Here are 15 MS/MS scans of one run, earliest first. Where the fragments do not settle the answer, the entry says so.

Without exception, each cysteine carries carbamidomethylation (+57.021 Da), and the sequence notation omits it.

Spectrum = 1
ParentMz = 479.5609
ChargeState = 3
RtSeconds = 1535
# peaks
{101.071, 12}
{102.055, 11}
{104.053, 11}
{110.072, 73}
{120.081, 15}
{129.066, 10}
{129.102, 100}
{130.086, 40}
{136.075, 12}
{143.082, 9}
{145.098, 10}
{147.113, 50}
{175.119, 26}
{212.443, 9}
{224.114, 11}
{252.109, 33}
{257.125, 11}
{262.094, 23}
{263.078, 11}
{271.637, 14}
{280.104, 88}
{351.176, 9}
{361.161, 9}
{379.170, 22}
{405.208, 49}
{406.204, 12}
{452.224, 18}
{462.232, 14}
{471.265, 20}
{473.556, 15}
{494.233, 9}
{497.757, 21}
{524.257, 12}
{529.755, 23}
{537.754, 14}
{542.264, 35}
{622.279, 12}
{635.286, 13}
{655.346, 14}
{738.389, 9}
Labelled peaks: 147.113 y1; 405.208 y5; 542.264 y6; 271.637 y6 2+; 655.346 y7; 494.233 y10 2+; 529.755 y11 2+; 280.104 b2; 379.170 b3; 635.286 b6; 129.102 y1-H2O; 130.086 y1-NH3; 524.257 y6-H2O; 738.389 y8-CH4SO; 497.757 y11-CH4SO 2+; 262.094 b2-H2O; 263.078 b2-NH3; 361.161 b3-H2O; 252.109 a2; 351.176 a3; 473.556 parent-H2O 3+; 129.066 int AG; 257.125 int AGQ; 101.071 imm(Q); 104.053 imm(M); 110.072 imm(H)
Putative IDs: {"(fo)-NHVAGQM(ox)LHGGGSK": "good"}

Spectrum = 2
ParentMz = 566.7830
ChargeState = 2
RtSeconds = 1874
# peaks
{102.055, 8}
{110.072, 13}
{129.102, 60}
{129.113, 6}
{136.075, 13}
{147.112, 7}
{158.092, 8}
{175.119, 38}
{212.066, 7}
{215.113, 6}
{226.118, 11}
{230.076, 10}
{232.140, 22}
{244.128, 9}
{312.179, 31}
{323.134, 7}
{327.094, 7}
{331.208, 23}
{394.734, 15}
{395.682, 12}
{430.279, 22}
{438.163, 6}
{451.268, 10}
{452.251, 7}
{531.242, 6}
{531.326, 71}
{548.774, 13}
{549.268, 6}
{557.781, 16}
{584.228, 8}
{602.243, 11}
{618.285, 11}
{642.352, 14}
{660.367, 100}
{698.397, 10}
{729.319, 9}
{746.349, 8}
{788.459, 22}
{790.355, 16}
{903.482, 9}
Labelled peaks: 175.119 y1; 232.140 y2; 331.208 y3; 430.279 y4; 531.326 y5; 660.367 y6; 788.459 y7; 394.734 y7 2+; 903.482 y8; 452.251 y8 2+; 230.076 b2; 602.243 b5; 158.092 y1-NH3; 215.113 y2-NH3; 642.352 y6-H2O; 212.066 b2-H2O; 327.094 b3-H2O; 584.228 b5-H2O; 557.781 parent-H2O 2+; 244.128 int DK; 102.055 imm(E); 129.113 imm(R)
Putative IDs: {"(fo)-SNDKETVVGR": "good"}

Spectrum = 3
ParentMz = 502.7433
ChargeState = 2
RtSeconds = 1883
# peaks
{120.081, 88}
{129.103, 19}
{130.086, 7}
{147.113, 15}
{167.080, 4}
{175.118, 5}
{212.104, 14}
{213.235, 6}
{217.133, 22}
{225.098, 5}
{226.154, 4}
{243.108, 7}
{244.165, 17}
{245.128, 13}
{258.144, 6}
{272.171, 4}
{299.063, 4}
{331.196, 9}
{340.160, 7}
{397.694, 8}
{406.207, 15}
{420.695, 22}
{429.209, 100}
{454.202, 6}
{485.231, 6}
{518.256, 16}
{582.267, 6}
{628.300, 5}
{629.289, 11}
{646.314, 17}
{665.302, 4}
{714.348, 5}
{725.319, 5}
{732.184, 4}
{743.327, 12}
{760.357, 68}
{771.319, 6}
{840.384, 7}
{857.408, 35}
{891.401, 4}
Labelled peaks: 147.113 y1; 518.256 y4; 646.314 y5; 760.357 y6; 857.408 y7; 429.209 y7 2+; 245.128 b2; 129.103 y1-H2O; 130.086 y1-NH3; 258.144 y2-H2O; 628.300 y5-H2O; 629.289 y5-NH3; 743.327 y6-NH3; 840.384 y7-NH3; 420.695 y7-NH3 2+; 217.133 a2; 212.104 int PN; 243.108 int NQ; 340.160 int PNQ; 454.202 int PNQN; 120.081 imm(F)
Putative IDs: {"FPNQNQT(fo)K": "good"}

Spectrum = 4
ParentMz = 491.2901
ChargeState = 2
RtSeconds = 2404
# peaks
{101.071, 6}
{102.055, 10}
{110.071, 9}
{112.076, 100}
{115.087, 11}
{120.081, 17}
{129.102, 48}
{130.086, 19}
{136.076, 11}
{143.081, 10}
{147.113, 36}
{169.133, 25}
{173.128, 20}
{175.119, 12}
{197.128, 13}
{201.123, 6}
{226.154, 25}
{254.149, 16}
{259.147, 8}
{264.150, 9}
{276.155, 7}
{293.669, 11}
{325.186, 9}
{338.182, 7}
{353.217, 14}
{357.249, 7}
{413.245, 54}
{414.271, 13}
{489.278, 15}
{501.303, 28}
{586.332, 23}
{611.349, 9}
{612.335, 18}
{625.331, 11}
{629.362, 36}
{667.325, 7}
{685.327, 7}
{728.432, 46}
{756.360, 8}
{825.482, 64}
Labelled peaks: 147.113 y1; 357.249 y3; 414.271 y4; 501.303 y5; 629.362 y6; 728.432 y7; 825.482 y8; 413.245 y8 2+; 254.149 b2; 353.217 b3; 625.331 b6; 130.086 y1-NH3; 611.349 y6-H2O; 612.335 y6-NH3; 129.102 a1; 226.154 a2; 169.133 int PV-CO; 197.128 int PV; 325.186 int PVQ; 101.071 imm(Q)
Putative IDs: {"K(fo)PVQSGPLK": "tentative", "(fo)-KPVQSGPLK": "speculative"}
Same sequence; the site is what is uncertain.

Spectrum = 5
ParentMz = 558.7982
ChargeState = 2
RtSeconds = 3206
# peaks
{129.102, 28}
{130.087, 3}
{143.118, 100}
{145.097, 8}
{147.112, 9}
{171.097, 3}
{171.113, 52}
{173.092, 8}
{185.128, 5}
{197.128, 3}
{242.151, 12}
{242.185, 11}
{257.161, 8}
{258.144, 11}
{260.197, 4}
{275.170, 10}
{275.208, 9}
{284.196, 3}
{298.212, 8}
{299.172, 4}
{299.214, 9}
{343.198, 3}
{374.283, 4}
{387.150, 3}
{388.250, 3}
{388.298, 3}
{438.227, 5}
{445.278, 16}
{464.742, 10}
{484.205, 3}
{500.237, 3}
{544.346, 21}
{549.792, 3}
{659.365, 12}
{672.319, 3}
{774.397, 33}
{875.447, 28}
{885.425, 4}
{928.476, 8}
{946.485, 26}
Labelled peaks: 147.112 y1; 275.170 y2; 388.250 y3; 445.278 y4; 544.346 y5; 659.365 y6; 774.397 y7; 875.447 y8; 438.227 y8 2+; 946.485 y9; 171.113 b2; 242.151 b3; 343.198 b4; 672.319 b7; 129.102 y1-H2O; 130.087 y1-NH3; 257.161 y2-H2O; 258.144 y2-NH3; 928.476 y9-H2O; 464.742 y9-H2O 2+; 143.118 a2; 549.792 parent-H2O 2+; 145.097 int AT-CO; 173.092 int AT; 185.128 int IA; 299.172 int GIQ; 387.150 int N(deam)DVG
Putative IDs: {"GIATN(deam)DVGIQK": "firm"}

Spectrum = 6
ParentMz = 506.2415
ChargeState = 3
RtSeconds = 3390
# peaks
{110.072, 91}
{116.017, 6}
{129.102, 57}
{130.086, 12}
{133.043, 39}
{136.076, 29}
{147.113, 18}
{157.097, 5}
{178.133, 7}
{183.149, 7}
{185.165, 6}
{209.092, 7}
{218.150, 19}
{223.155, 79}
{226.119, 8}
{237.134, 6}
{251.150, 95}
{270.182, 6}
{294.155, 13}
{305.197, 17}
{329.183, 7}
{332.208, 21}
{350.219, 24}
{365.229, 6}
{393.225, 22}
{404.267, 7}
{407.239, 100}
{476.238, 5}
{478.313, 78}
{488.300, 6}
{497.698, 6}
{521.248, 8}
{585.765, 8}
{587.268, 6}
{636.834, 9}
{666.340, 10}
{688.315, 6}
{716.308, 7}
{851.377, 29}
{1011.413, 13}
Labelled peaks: 147.113 y1; 218.150 y2; 476.238 y4; 688.315 y6; 851.377 y7; 1011.413 y8; 251.150 b2; 350.219 b3; 407.239 b4; 666.340 b6; 521.248 b9 2+; 585.765 b10 2+; 129.102 y1-H2O; 130.086 y1-NH3; 329.183 y3-H2O; 587.268 y5-H2O; 497.698 y8-NH3 2+; 332.208 b3-H2O; 488.300 b5-H2O; 223.155 a2; 157.097 int VG; 270.182 int LVG; 110.072 imm(H); 133.043 imm(C(cam)); 136.076 imm(Y)
Putative IDs: {"HLVGVCYT(-h2o)EEEAK": "tentative", "HLVGVCYTE(-h2o)EEAK": "tentative"}
Same sequence; the site is what is uncertain.

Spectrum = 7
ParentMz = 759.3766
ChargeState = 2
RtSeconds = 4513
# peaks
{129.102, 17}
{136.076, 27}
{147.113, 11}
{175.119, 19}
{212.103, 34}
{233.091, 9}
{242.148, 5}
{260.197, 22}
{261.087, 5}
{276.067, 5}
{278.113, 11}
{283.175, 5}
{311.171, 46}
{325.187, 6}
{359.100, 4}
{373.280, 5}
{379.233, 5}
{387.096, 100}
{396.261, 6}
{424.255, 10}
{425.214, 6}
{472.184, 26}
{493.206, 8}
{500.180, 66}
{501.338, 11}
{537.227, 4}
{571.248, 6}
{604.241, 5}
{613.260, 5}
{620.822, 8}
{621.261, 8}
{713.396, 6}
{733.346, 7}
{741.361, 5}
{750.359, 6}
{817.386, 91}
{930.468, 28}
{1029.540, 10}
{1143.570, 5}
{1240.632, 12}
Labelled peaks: 147.113 y1; 493.206 y4; 621.261 y5; 817.386 y7; 930.468 y8; 1029.540 y9; 1143.570 y10; 1240.632 y11; 620.822 y11 2+; 278.113 b2; 129.102 y1-H2O; 604.241 y5-NH3; 261.087 b2-NH3; 472.184 b4-NH3; 571.248 b5-NH3; 750.359 parent-H2O 2+; 311.171 int PNV; 325.187 int PVQ; 424.255 int PNVL; 425.214 int NPNV; 136.076 imm(Y)
Putative IDs: {"YNPNVLPVQCT(fo)GK": "good"}

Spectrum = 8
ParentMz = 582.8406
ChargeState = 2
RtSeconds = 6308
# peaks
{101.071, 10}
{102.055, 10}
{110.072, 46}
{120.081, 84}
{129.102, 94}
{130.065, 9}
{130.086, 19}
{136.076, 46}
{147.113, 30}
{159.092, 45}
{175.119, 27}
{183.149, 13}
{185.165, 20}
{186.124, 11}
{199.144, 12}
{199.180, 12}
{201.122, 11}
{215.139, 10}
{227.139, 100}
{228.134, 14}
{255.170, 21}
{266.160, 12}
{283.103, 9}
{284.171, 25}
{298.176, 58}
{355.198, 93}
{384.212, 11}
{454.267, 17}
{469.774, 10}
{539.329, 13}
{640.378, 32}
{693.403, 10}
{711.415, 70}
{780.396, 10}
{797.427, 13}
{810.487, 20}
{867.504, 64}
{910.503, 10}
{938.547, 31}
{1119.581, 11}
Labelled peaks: 147.113 y1; 284.171 y2; 539.329 y5; 640.378 y6; 711.415 y7; 867.504 y9; 938.547 y10; 469.774 y10 2+; 227.139 b2; 298.176 b3; 355.198 b4; 454.267 b5; 129.102 y1-H2O; 130.086 y1-NH3; 266.160 y2-H2O; 693.403 y7-H2O; 199.144 a2; 228.134 int VAG; 110.072 imm(H)
Putative IDs: {"(fo)-VVAGVATALAHK": "good"}

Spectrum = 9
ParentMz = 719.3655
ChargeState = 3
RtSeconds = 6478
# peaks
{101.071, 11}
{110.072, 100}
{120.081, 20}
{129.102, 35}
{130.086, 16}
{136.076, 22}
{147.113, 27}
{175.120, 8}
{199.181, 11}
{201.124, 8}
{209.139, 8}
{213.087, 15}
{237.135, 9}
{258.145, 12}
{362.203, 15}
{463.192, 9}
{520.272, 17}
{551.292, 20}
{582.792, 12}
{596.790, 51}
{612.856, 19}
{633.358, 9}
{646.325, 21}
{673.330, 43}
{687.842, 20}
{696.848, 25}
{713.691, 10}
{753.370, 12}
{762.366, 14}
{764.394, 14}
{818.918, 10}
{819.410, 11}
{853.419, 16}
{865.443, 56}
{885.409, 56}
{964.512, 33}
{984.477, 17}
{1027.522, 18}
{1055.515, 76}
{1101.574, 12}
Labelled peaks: 147.113 y1; 362.203 y3; 520.272 y5; 633.358 y6; 764.394 y7; 865.443 y8; 964.512 y9; 1101.574 y10; 551.292 y10 2+; 463.192 b3; 673.330 b5; 885.409 b7; 984.477 b8; 1055.515 b9; 596.790 b10 2+; 646.325 b11 2+; 696.848 b12 2+; 762.366 b13 2+; 818.918 b14 2+; 129.102 y1-H2O; 130.086 y1-NH3; 258.145 y2-NH3; 687.842 b12-H2O 2+; 853.419 b15-H2O 2+; 1027.522 a9; 713.691 parent-NH3 3+; 201.124 int VT; 209.139 int HV-CO; 213.087 int PD; 237.135 int HV; 101.071 imm(Q); 110.072 imm(H); 136.076 imm(Y)
Putative IDs: {"(fo)-RDYPLPDVAHVTMLSASQK": "tentative"}

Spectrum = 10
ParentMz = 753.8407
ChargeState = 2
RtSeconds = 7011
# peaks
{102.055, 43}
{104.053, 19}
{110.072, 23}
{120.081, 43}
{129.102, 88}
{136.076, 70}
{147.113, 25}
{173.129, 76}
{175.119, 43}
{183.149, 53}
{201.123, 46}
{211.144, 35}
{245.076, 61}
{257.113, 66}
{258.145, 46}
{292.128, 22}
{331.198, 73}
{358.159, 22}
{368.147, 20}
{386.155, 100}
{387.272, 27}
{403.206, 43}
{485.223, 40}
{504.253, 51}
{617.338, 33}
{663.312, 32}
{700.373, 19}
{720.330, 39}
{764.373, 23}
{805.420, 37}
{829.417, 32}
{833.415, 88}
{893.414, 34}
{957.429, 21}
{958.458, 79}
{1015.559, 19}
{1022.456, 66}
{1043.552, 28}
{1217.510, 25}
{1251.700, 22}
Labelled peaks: 175.119 y1; 403.206 y3; 504.253 y4; 617.338 y5; 764.373 y6; 893.414 y7; 1022.456 y8; 257.113 b2; 386.155 b3; 485.223 b4; 700.373 y6-CH4SO; 829.417 y7-CH4SO; 958.458 y8-CH4SO; 368.147 b3-H2O; 358.159 a3; 102.055 imm(E); 104.053 imm(M)
Putative IDs: {"(fo)-IDEVEEM(ox)LTNNR": "good"}

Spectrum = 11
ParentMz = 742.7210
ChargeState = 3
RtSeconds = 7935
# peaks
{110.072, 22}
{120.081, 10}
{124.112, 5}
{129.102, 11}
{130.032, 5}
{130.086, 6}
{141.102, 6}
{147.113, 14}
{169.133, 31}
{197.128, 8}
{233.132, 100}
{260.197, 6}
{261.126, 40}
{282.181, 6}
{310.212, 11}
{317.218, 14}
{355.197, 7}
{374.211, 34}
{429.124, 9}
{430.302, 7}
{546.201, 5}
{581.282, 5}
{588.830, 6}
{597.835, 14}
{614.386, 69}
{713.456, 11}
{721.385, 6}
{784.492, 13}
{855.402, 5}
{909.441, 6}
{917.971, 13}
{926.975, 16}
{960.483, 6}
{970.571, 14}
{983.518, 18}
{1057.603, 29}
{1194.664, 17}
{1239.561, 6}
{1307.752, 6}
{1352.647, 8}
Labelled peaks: 147.113 y1; 260.197 y2; 317.218 y3; 430.302 y4; 614.386 y6; 713.456 y7; 784.492 y8; 970.571 y9; 1057.603 y10; 1194.664 y11; 597.835 y11 2+; 1307.752 y12; 926.975 y17 2+; 983.518 y18 2+; 261.126 b2; 374.211 b3; 129.102 y1-H2O; 130.086 y1-NH3; 588.830 y11-H2O 2+; 917.971 y17-H2O 2+; 197.128 b2-CH4SO; 310.212 b3-CH4SO; 233.132 a2; 721.385 parent-CH4SO 3+; 355.197 int AVPS; 110.072 imm(H)
Putative IDs: {"M(ox)LIS(fo)SEDVLHSWAVPSLGLK": "tentative", "M(ox)LISS(fo)EDVLHSWAVPSLGLK": "tentative"}
Same sequence; the site is what is uncertain.

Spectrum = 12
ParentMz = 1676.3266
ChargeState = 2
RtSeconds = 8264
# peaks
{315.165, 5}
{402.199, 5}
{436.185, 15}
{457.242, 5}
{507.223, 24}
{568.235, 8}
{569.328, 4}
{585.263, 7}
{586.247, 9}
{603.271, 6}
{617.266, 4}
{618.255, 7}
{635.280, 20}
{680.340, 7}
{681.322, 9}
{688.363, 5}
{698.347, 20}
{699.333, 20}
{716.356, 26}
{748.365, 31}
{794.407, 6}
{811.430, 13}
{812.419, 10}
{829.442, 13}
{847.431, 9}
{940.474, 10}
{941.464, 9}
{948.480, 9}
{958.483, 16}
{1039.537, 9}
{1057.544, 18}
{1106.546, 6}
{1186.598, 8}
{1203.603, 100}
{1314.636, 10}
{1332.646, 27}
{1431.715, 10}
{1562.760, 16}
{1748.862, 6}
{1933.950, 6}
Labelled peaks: 436.185 y3; 507.223 y4; 635.280 y5; 748.365 y6; 847.431 y7; 948.480 y8; 1106.546 y10; 1203.603 y11; 1332.646 y12; 1431.715 y13; 1562.760 y14; 1748.862 y16; 1933.950 y18; 402.199 b5; 603.271 b7; 716.356 b8; 829.442 b9; 958.483 b10; 1057.544 b11; 617.266 y5-H2O; 618.255 y5-NH3; 1314.636 y12-H2O; 585.263 b7-H2O; 586.247 b7-NH3; 698.347 b8-H2O; 699.333 b8-NH3; 811.430 b9-H2O; 812.419 b9-NH3; 940.474 b10-H2O; 941.464 b10-NH3; 1039.537 b11-H2O; 1186.598 b12-H2O; 688.363 a8; 315.165 int SNL; 569.328 int PGTTVL
Putative IDs: {"TGTAASNLIEVFVDGQSVMVEPGTTVLQACEK": "firm"}

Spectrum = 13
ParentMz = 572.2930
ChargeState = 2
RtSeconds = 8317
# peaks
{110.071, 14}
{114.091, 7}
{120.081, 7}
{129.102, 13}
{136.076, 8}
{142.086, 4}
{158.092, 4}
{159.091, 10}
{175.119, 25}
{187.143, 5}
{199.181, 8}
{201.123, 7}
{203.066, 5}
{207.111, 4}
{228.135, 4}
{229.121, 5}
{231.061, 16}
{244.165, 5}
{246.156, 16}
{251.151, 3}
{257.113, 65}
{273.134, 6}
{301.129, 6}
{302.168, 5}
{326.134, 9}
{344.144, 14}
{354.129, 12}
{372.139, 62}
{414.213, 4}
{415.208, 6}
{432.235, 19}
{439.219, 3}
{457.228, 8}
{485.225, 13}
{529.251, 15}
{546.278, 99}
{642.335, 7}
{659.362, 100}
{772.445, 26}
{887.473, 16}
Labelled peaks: 175.119 y1; 246.156 y2; 432.235 y3; 546.278 y4; 659.362 y5; 772.445 y6; 887.473 y7; 142.086 b1; 257.113 b2; 372.139 b3; 485.225 b4; 158.092 y1-NH3; 415.208 y3-NH3; 529.251 y4-NH3; 642.335 y5-NH3; 354.129 b3-H2O; 114.091 a1; 229.121 a2; 344.144 a3; 457.228 a4; 203.066 int DD-CO; 228.135 int IN; 231.061 int DD; 273.134 int NW-CO; 301.129 int NW; 414.213 int INW; 159.091 imm(W)
Putative IDs: {"(fo)-LDDLINWAR": "good"}

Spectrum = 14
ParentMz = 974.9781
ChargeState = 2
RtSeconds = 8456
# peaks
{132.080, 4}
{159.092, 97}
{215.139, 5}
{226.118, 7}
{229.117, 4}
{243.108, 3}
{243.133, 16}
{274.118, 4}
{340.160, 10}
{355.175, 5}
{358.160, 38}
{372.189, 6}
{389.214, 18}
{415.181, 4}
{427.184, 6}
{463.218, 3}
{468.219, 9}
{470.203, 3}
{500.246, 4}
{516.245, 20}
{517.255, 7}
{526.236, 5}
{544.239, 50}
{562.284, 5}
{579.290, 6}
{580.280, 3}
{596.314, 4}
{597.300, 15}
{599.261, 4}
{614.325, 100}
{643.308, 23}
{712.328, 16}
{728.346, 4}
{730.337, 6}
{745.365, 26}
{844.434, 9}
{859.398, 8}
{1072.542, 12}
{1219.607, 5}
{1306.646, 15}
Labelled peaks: 389.214 y3; 614.325 y5; 745.365 y6; 844.434 y7; 1072.542 y9; 1219.607 y10; 1306.646 y11; 243.133 b2; 358.160 b3; 544.239 b4; 643.308 b5; 730.337 b6; 372.189 y3-NH3; 500.246 y4-NH3; 597.300 y5-NH3; 712.328 b6-H2O; 859.398 b7-H2O; 215.139 a2; 516.245 a4; 226.118 int PQ; 229.117 int ID; 243.108 int QN; 340.160 int PQN; 463.218 int SFVE; 468.219 int PQNQ; 159.092 imm(W)
Putative IDs: {"(fo)-TIDWVSFVEVMPQNQK": "good"}

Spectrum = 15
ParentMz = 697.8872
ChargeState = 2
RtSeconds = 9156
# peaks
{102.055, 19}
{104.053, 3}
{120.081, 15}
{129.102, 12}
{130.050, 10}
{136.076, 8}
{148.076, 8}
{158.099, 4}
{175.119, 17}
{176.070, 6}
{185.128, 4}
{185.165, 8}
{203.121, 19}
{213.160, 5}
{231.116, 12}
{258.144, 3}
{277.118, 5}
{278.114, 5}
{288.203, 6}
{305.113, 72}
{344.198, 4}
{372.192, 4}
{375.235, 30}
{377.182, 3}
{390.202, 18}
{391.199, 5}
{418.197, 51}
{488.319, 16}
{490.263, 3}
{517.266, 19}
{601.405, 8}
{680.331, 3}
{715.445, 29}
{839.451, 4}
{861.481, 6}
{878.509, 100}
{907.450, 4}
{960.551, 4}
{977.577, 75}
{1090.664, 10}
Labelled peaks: 175.119 y1; 288.203 y2; 375.235 y3; 488.319 y4; 601.405 y5; 715.445 y6; 878.509 y7; 977.577 y8; 1090.664 y9; 176.070 b1; 305.113 b2; 418.197 b3; 517.266 b4; 680.331 b5; 907.450 b7; 861.481 y7-NH3; 960.551 y8-NH3; 148.076 a1; 277.118 a2; 390.202 a3; 185.165 int IV-CO; 213.160 int IV; 278.114 int YN; 377.182 int VYN; 391.199 int YNL; 490.263 int IVYN; 102.055 imm(E); 120.081 imm(F); 136.076 imm(Y)
Putative IDs: {"(fo)-FEIVYNLLSLR": "good"}

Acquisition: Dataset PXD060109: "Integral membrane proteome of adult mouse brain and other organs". In terms of species, the sample is from Mus musculus. The sample: genotype: wild type; material: heart; extract: integral membrane fraction (carbonate-extracted); time: adult. The protease used was trypsin.